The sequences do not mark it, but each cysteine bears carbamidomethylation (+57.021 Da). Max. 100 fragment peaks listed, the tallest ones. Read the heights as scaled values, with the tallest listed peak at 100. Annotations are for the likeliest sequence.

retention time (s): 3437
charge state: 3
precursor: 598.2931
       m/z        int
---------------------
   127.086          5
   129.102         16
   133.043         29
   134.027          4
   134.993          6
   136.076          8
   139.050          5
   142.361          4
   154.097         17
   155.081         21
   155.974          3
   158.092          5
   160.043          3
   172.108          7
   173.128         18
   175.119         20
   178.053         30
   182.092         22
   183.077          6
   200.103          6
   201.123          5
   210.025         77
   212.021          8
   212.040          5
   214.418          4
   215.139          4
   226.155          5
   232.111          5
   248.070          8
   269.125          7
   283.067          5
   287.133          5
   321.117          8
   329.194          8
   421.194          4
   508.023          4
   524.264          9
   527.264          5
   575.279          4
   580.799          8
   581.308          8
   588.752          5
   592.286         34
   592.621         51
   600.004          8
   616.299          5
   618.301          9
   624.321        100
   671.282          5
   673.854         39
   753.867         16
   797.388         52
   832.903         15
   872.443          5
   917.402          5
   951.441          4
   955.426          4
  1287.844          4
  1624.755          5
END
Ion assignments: 175.119 = y1, 618.301 = y5, 524.264 = y8(2+), 580.799 = y9(2+), 624.321 = y10(2+), 673.854 = y11(2+), 753.867 = y12(2+), 797.388 = y13(2+), 832.903 = y14(2+), 200.103 = b2, 287.133 = b3, 158.092 = y1-17, 917.402 = y7-17, 182.092 = b2-18, 183.077 = b2-17, 269.125 = b3-18, 172.108 = a2, 592.286 = prec-18(3+), 592.621 = prec-17(3+), 173.128 = int(SL-28), 201.123 = int(SL), 248.070 = int(SC), 133.043 = immonium C(cam)
Sequences that fit:
  QASCVSLLCRPVCSR - very strong
Modified residues: only the fixed ones
Chemical formula: C71H125N25O23S3
Calculated monoisotopic mass: 1791.8542 Da
Mass error: +1.8 ppm
Intensity explained: 60%
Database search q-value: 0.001
Protein's organism: Homo sapiens

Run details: This sample is of Homo sapiens origin. The study examines how the hair proteome varies between body locations (head, arm, pubic) and whether this affects detection of genetically variant peptides used for protein-based human identification. Single one-inch hairs from three individuals, four replicate hairs per body location, were analysed by bottom-up proteomics, including one replicate set prepared by protein/DNA co-extraction. Recorded for this sample: material: hair. Protein digestion was performed with trypsin. Setup: Q Exactive, HCD.